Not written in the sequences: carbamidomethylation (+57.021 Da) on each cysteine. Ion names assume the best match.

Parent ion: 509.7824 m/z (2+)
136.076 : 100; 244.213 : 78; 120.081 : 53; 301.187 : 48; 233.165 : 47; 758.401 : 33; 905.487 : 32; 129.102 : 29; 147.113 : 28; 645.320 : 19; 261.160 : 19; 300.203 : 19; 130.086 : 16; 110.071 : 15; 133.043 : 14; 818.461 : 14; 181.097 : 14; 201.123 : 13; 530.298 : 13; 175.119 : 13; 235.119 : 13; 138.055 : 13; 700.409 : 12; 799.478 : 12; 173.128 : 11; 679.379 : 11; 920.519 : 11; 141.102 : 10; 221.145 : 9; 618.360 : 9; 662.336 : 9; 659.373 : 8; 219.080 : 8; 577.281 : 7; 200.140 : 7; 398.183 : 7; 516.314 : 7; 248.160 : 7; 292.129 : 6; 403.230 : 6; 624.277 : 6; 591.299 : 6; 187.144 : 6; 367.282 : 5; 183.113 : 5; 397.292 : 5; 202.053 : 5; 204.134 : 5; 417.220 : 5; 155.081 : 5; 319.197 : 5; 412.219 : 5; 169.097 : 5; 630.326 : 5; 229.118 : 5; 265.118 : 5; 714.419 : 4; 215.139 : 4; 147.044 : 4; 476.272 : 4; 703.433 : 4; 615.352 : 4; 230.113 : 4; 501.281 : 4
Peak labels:
147.113 → y1
204.134 → y2
301.187 → y3
530.298 → y5
645.320 → y6
758.401 → y7
261.160 → b2
129.102 → y1-H2O
130.086 → y1-NH3
412.219 → y4-NH3
233.165 → a2
120.081 → F immonium
Potential peptides:
- IFIDTQPGK, 99%
Modified residues: none; Theoretical neutral mass: 1017.5495 Da; Error: +0.7 ppm; Explained intensity: 35%; Bond coverage: 6 of 8; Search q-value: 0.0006; Protein: Bacterial pre-peptidase c-terminal domain containing protein (EHI_161650, C4MBF6); Location: 214-222; Organism: Entamoeba histolytica; Order not shown by the fragments: I1-F2, T5-Q6

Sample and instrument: The sample originates from Entamoeba histolytica HM-1:IMSS. Recorded for this sample: strain: HM-1:IMSS; material: trophozoites; genotype: empty vector (pEhEx-HA mock); treatment: DSP crosslinking; medium: BIS medium; extract: anti-HA co-immunoprecipitation eluate. Protease used: trypsin. Analysis was carried out on Orbitrap Fusion Lumos.